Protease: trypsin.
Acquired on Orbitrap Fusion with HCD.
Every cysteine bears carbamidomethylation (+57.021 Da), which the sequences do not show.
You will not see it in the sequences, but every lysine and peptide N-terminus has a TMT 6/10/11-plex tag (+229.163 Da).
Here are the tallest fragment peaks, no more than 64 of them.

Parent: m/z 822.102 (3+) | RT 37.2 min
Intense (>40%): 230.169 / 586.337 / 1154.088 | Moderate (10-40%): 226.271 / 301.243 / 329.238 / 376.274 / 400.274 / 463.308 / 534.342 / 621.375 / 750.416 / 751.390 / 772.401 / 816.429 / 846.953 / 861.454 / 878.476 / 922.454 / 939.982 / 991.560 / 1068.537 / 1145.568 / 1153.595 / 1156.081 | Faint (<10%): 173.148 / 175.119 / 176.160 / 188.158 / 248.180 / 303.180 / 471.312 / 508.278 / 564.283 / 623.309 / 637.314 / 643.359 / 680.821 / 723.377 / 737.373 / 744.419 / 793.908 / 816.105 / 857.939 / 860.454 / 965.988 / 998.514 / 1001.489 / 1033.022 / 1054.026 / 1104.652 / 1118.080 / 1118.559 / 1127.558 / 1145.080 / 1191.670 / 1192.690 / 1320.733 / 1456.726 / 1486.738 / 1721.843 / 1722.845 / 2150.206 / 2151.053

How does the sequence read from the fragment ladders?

The 3+ precursor ion, m/z 822.102, has neutral mass 2463.284 Da.

y series | from C-terminus | start H2O + H+ (19.018):
y1 376.274: +357.256 = K(+229.16)
y2 463.308: +87.034 = S
y3 534.342: +71.034 = A
y4 621.375: +87.033 = S
y5 750.416: +129.041 = E
y6 878.476: +128.060 = Q
y7 991.560: +113.084 = L/I
y8 1104.652: +113.092 = L/I
y9 1191.670: +87.018 = S
MH+ exceeds the last y ion by 1272.62, corresponding to an unassigned stretch

b series from the N-terminal end, starting value H+ (1.007):
b1 329.238: +328.231 = V with the terminal +229.16
b2 400.274: +71.036 = A
b3 471.312: +71.038 = A
b4 586.337: +115.025 = D
b5 643.359: +57.022 = G
b6 772.401: +129.042 = E

The complement of y 1191.670 lies 501.23 from b 772.401: an unassigned stretch

Sequence with mass gaps: VAADGE[gap 501.23]SLLQESASK. L is written for L/I.

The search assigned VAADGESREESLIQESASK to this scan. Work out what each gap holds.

501.23 Da is SREE, whose residues add up to 501.218.
Calculated mass 2463.286 Da; observed 2463.284 Da.

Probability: 0.99
Explained peaks: 230.169 cleaved tag, 586.337 b4, 939.982 y15^2, 621.375 y4, 329.238 b1, 301.243 a1, 463.308 y2, 376.274 y1, 878.476 y6, 750.416 y5, 772.401 b6, 846.953 y13^2, 1068.537 y18^2, 534.342 y3, 400.274 b2, 991.560 y7, 816.429 p-17^3, 922.454 b15^2, 861.454 y6-17, 737.373 b12^2, 1191.670 y9, 857.939 b14^2, 637.314 b10^2, 793.908 b13^2, 816.105 p-18^3, 471.312 b3, 643.359 b5, 1001.489 b17^2, 998.514 b8-17, 680.821 b11^2, 860.454 y6-18, 508.278 b8^2, 965.988 b16^2, 1033.022 y17^2, 1320.733 y10, 1127.558 b9-17, 564.283 b9-17^2, 1104.652 y8, 1456.726 b12-17